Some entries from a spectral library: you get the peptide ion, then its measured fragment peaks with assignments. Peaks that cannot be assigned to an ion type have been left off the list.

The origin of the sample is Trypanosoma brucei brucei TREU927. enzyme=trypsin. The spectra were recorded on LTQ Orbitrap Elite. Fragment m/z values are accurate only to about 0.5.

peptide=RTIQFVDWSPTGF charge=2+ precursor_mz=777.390
324.21: 4 y3
403.16: 13 y4-H2O
421.21: 100 y4
422.21: 19 y4 13C
471.32: 3 a4
490.29: 7 y5-H2O
499.34: 14 b4
500.40: 5 b4 13C
508.24: 62 y5
509.28: 13 y5 13C
628.46: 4 b5-H2O
646.46: 15 b5
647.49: 4 b5 13C
666.46: 10 b11^2
694.26: 15 y6
745.46: 83 b6
746.45: 33 b6 13C
768.48: 20 precursor-H2O^2
809.41: 20 y7
860.55: 29 b7
861.55: 10 b7 13C
908.36: 7 y8
1046.59: 78 b8
1047.58: 46 b8 13C
1055.51: 9 y9
1056.45: 3 y9 13C
1115.68: 8 b9-H2O
1133.61: 95 b9
1134.66: 46 b9 13C
1331.78: 4 b11
Confidence: very high